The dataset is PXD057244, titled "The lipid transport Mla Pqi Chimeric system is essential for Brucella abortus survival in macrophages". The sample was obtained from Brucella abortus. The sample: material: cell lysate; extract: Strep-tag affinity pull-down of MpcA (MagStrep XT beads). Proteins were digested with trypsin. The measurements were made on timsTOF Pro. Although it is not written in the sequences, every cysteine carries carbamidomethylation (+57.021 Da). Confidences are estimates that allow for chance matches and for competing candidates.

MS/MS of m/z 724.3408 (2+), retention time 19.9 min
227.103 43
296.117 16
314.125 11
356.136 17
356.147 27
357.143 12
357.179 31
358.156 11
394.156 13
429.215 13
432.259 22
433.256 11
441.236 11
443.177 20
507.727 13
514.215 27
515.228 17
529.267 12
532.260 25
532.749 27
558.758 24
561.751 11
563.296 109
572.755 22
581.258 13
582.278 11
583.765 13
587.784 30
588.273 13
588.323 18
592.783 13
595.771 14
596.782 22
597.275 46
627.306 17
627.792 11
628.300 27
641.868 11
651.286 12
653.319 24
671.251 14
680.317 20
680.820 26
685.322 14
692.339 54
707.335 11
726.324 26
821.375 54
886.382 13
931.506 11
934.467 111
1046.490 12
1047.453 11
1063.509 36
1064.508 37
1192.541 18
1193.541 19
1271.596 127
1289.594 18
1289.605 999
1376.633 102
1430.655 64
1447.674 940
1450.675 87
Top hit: ASPEELEEMREK
Match confidence: very strong
Also possible: none in contention
Mods: none
Elemental formula: C59H98N16O24S
Precursor mass error: +0.7 ppm
Share of listed intensity explained: 80%
Bonds covered: 10 of 11
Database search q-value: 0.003
Protein: Glutamate--tRNA ligase 2 (gltX2, Q57CZ2)
Position in protein: 102-113
Organism: Brucella abortus
Order not shown by the fragments: R10-E11
Peak identities: 227.10 is internal PE | 356.15 is internal PEE | 432.26 is y3 | 443.18 is internal SPEE | 514.22 is b5 | 532.26 is y8(2+) | 563.30 is y4 | 587.78 is y9-H2O(2+) | 588.27 is y9-NH3(2+) | 596.78 is y9(2+) | 627.31 is b6 | 651.29 is b11(2+) | 680.32 is y11-NH3(2+) | 680.82 is y11-NH3(2+) iso1 | 692.34 is y5 | 821.38 is y6 | 934.47 is y7 | 1046.49 is y8-NH3 | 1063.51 is y8 | 1064.51 is y8 iso1 | 1192.54 is y9 | 1193.54 is y9 iso1 | 1271.60 is y10-H2O | 1289.61 is y10 | 1376.63 is y11 | 1447.67 is parent